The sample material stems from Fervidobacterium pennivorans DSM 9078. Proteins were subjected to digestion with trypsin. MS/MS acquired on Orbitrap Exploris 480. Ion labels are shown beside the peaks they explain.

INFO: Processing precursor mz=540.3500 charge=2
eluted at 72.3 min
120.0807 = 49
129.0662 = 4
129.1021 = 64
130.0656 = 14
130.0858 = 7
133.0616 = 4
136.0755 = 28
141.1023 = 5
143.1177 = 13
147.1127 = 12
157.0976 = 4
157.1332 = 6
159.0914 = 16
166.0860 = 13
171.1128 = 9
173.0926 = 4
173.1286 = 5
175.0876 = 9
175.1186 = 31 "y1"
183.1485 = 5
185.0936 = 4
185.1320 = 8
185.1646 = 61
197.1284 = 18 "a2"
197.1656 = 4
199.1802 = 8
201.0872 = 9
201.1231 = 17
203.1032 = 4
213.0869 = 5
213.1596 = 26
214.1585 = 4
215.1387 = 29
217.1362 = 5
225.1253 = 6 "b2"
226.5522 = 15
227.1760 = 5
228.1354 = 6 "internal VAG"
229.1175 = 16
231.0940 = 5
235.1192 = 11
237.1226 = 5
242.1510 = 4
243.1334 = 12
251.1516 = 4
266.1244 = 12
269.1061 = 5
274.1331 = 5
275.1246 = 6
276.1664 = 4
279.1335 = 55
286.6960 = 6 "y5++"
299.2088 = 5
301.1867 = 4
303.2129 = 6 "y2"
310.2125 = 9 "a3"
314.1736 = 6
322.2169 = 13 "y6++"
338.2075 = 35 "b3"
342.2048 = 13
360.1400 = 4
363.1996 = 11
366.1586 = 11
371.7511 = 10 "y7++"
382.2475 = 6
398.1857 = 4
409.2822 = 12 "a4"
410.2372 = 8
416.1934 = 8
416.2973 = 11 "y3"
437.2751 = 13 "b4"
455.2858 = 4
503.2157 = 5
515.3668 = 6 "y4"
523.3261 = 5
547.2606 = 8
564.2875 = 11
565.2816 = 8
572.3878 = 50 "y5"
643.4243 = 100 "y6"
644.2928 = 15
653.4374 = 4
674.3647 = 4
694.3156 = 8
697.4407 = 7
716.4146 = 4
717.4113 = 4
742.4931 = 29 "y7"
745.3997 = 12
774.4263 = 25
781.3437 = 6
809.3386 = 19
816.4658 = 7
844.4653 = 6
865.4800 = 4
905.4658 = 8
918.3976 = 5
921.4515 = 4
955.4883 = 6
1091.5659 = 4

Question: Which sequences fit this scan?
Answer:
- (pyro)-QLLVAGVIKR (prob. 99%)

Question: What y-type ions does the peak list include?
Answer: y1, y2, y3, y4, y5, y6 and y7.

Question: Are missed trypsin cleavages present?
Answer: 1 found, after K9.

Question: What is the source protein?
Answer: Transcriptional regulator containing the HTH domain (Ferpe_1503, H9UDH9), residues 137 to 146.

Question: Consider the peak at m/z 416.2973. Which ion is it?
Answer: m/z 416.2973 is labelled y3, which refers to the last 3 residues (IKR), charge 1+.